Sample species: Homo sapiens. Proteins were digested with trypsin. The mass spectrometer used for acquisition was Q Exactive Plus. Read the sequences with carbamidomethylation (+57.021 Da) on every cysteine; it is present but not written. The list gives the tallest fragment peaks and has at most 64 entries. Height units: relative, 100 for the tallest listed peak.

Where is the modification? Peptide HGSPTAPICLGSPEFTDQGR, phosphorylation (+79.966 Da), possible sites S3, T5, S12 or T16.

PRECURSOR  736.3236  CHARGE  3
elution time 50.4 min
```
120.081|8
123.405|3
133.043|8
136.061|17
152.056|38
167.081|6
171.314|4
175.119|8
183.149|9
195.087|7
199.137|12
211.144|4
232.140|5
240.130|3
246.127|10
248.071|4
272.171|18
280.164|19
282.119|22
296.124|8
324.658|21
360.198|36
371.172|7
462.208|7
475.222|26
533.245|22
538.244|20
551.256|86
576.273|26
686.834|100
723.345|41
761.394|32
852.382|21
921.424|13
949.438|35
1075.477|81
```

Supporting ion data: y5 at 576.273, y6 at 723.345 and y8 at 949.438. Fit: S12, not T16. Ion(s) b7²⁺ at 324.658, b6 at 551.256 and b8 at 761.394: match for S12, no match for T5. A fit to b3 at 282.119, b6 at 551.256 and b8 at 761.394 is obtained with S12 and not with S3. Modification site S12, peptide HGSPTAPICLGS(ph)PEFTDQGR.

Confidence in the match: almost certain
Ion assignments: 120.081 (immonium F); 133.043 (immonium C(cam)); 175.119 (y1); 183.149 (internal-PI-CO); 195.087 (b2); 211.144 (internal-PI); 232.140 (y2); 282.119 (b3); 324.658 (b7²⁺); 360.198 (y3); 371.172 (internal-PIC); 462.208 (b5-H2O); 475.222 (y4); 533.245 (b6-H2O); 538.244 (y10-H3PO4²⁺); 551.256 (b6); 576.273 (y5); 723.345 (y6); 761.394 (b8); 852.382 (y7); 921.424 (b9); 949.438 (y8); 1075.477 (y10-H3PO4)